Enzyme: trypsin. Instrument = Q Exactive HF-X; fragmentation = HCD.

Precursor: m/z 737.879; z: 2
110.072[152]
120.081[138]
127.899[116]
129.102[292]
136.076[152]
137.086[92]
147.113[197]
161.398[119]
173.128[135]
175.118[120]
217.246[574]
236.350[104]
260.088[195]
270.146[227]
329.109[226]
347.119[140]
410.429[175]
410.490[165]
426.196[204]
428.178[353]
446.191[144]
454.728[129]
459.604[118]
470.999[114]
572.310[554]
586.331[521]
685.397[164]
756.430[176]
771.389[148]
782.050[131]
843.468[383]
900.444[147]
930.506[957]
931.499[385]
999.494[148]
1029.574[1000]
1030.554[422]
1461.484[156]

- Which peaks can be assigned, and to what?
  1029.574  y11
930.506  y10
586.331  y6
843.468  y9
428.178  b5-H2O
329.109  b4-H2O
260.088  b3
756.430  y8
685.397  y7
446.191  b5
347.119  b4
175.118  y1

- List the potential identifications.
    SGDSVVSSAVPAAATR | 99%

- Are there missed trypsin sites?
  Zero.